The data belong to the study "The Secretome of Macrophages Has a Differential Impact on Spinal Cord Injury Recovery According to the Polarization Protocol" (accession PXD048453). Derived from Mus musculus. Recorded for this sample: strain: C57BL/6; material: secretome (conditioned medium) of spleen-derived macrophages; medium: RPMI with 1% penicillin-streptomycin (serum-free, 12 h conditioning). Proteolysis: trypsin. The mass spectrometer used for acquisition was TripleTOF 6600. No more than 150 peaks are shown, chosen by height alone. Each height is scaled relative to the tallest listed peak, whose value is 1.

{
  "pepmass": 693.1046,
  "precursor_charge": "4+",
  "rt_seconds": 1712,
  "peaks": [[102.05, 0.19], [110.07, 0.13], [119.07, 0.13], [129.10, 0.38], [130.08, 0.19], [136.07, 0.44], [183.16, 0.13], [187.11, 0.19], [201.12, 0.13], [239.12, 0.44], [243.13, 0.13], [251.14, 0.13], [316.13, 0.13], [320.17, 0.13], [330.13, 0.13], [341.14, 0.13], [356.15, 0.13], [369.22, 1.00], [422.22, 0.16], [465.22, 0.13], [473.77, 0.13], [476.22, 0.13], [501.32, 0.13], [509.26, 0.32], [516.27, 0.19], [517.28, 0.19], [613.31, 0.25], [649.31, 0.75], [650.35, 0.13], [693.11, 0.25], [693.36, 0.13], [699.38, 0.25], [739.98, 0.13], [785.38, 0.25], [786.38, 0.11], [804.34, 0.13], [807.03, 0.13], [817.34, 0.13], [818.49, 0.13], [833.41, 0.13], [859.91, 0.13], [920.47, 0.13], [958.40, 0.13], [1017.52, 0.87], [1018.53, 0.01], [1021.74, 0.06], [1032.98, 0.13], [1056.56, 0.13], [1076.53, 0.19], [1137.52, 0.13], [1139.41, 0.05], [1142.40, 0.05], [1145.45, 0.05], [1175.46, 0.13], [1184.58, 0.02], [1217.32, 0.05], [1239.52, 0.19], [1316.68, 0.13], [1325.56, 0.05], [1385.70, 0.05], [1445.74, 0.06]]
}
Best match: THQKPIIQSEYGADAIPGIHEDPPR
Reliability: 90%
PTMs: none | Formula: C122H189N35O39 | Error: +0.4 ppm | Source protein: Beta-glucuronidase (Gusb, P12265) | Position in protein: 527-551 | Protein's organism: Mus musculus | Precursor neutral mass: 2768.389 Da | Order not shown by the fragments: T1-H2, Q3-I6, E10-A13, D14-I16, G18-H20, E21-D22, P24-R25
Marked peaks:
102.05 imm(E)
110.07 imm(H)
136.07 imm(Y)
239.12 b2
369.22 y3
473.77 b8(2+)
509.26 y9(2+)
517.28 b9(2+)
613.31 y5
693.11 precursor(4+)
693.36 precursor(4+) M+1
818.49 b7
833.41 b23(3+)
859.91 y16-H2O(2+)
920.47 y8
1017.52 y9
1018.53 y9 M+1
1032.98 y19(2+)
1184.58 y11-NH3
1316.68 y12